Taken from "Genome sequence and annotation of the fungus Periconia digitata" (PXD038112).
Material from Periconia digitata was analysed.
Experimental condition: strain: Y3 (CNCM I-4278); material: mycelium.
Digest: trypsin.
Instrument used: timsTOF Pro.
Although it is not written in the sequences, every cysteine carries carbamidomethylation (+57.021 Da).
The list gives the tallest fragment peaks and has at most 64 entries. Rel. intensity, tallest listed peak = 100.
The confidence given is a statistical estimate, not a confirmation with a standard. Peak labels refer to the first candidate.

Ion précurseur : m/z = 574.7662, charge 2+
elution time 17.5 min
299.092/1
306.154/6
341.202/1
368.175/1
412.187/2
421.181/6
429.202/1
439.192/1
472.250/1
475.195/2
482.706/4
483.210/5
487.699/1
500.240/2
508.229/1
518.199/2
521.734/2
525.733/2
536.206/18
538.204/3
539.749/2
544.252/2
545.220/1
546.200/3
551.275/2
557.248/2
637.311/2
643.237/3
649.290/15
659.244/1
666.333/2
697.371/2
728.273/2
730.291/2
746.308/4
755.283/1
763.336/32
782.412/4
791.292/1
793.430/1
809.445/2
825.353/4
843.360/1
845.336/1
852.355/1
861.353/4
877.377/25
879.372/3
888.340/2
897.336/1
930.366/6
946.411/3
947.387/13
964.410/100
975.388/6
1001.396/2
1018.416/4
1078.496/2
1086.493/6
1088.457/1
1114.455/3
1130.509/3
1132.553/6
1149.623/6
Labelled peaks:
| m/z | ion |
|---|---|
| 306.154 | y2 |
| 421.181 | y3 |
| 536.206 | y4 |
| 649.290 | y5 |
| 763.336 | y6 |
| 877.377 | y7 |
| 439.192 | y7++ |
| 964.410 | y8 |
| 482.706 | y8++ |
| 500.240 | b5 |
| 843.360 | b8 |
| 518.199 | y4-H2O |
| 746.308 | y6-NH3 |
| 946.411 | y8-H2O |
| 947.387 | y8-NH3 |
| 483.210 | b5-NH3 |
| 825.353 | b8-H2O |
| 429.202 | int(LSNN) |
Putative peptide: ALSNNLDDMR
Confidence: 0.99
Modifications: none
Formula: C45H77N15O18S
Mass error: -9.9 ppm
Matched intensity: 69%
Backbone bonds with an ion: 7 of 9
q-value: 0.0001
Species: Periconia digitata
Precursor neutral mass: 1147.518 Da
Peptide ends: one end was not made by the enzyme